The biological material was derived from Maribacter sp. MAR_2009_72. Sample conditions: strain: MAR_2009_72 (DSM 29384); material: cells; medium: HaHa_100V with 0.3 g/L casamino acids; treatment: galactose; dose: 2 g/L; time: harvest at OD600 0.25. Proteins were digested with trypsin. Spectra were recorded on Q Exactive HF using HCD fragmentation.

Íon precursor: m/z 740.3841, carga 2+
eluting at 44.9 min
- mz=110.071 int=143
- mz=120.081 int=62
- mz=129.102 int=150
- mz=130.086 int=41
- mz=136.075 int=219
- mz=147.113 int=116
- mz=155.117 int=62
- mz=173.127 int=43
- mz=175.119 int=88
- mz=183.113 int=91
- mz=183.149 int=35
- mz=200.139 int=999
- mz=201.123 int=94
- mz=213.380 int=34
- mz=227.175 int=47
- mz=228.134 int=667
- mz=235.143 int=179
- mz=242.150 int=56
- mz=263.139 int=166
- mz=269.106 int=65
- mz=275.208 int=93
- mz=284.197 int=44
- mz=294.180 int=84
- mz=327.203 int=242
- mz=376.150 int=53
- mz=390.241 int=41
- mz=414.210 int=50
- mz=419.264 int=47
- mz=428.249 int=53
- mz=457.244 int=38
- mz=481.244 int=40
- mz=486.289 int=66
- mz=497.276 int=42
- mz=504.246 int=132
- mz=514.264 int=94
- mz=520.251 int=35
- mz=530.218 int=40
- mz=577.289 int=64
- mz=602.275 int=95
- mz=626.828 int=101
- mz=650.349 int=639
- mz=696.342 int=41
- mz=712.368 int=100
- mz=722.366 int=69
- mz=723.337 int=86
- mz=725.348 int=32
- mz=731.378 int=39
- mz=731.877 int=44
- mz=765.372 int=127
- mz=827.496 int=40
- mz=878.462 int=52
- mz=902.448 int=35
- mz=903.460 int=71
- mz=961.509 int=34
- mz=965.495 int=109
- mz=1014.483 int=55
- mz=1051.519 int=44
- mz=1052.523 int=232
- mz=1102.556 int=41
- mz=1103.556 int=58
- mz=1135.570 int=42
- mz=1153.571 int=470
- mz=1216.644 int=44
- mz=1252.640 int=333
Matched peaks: 147.113: y1 | 275.208: y2 | 650.349: y5 | 765.372: y6 | 878.462: y7 | 965.495: y8 | 1052.523: y9 | 1153.571: y10 | 577.289: y10++ | 1252.640: y11 | 626.828: y11++ | 228.134: b2 | 327.203: b3 | 428.249: b4 | 129.102: y1-H2O | 130.086: y1-NH3 | 1135.570: y10-H2O | 497.276: b5-H2O | 200.139: a2 | 731.378: precursor-H2O++ | 731.877: precursor-NH3++ | 173.127: int. VT-CO | 183.113: int. VT-H2O | 201.123: int. VT | 376.150: int. DPY | 504.246: int. PYDK | 136.075: Y immonium
Best match: NIVTSSIDPYDKK 99%
Modified residues: none
Explained intensity: 69%
Cleavages seen: 9 of 12
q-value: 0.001
Observed mass: 1478.754 Da
Termini: one end was not made by the enzyme